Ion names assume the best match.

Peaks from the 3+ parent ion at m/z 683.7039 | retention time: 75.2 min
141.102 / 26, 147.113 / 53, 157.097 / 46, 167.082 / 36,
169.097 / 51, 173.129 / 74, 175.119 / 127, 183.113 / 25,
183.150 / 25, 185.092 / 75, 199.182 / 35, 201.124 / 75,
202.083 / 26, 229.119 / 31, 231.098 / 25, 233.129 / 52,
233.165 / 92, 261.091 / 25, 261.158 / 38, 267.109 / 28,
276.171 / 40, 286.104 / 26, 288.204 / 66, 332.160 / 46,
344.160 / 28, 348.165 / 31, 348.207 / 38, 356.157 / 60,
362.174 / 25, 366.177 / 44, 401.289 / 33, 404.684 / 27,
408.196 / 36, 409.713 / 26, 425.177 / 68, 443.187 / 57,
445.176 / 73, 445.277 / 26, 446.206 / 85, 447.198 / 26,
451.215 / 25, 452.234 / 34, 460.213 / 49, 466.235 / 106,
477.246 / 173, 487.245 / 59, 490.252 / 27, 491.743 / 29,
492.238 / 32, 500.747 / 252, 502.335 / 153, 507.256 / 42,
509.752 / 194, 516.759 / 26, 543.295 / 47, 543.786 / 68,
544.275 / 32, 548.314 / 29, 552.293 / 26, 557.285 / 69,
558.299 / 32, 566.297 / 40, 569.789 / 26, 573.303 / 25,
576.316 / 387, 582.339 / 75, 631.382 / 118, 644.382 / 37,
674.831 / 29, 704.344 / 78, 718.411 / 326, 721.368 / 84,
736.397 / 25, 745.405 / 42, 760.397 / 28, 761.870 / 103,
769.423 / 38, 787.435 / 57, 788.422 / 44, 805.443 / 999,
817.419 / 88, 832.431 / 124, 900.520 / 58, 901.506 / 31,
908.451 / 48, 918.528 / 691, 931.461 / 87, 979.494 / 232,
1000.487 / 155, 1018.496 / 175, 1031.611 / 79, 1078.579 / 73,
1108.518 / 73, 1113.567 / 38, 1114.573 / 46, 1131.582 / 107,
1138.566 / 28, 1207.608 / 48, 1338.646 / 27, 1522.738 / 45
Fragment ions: 175.12 (y1 +R); 288.20 (y2 +L); 401.29 (y3 +I); 502.34 (y4 +T); 631.38 (y5 +E); 718.41 (y6 +S); 805.44 (y7 +S); 918.53 (y8 +L); 1031.61 (y9 +L); 348.21 (b3 +PLH); 477.25 (b4 +E); 576.32 (b5 +V); 760.40 (b7 +PS); 817.42 (b8 +G); 931.46 (b9 +N); 466.24 (b9^2+); 1018.50 (b10 +S); 509.75 (b10^2+); 1131.58 (b11 +L); 566.30 (b11^2+); 787.44 (y7-H2O); 788.42 (y7-NH3); 900.52 (y8-H2O); 901.51 (y8-NH3); 558.30 (b5-H2O); 1000.49 (b10-H2O); 500.75 (b10-H2O^2+); 1113.57 (b11-H2O); 557.29 (b11-H2O^2+); 183.15 (a2); 157.10 (internal PS-CO); 167.08 (internal PS-H2O); 173.13 (internal SL-CO); 183.11 (internal SL-H2O); 185.09 (internal PS); 201.12 (internal SL); 202.08 (internal NS); 229.12 (internal EV); 231.10 (internal ET); 267.11 (internal HE); 348.17 (internal HEV-H2O); 356.16 (internal PSGN); 366.18 (internal HEV); 443.19 (internal PSGNS); 1114.57 (b11-H2O isotope)
Plausible peptides:
1) PLHEVPSGNSLLSSETILR - almost certain, 99%
Modified residues: none
Formula: C89H149N25O30
Calculated mass: 2048.0902 Da
Precursor mass error: -0.2 ppm
Matched intensity: 67%
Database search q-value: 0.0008
Source protein: SH3 domain-containing kinase-binding protein 1 (SH3KBP1, Q96B97)
Residues: 73-91
Taxon: Homo sapiens
Observed mass: 2048.090 Da
Residues the ladder does not order: P1-H3, P6-S7

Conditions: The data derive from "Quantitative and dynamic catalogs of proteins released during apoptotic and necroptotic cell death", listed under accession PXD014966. The sample was taken from Homo sapiens. Conditions of this sample: time: 3 h; method: label-free. Digestion of the proteins employed trypsin. Note that fragmentation was by HCD.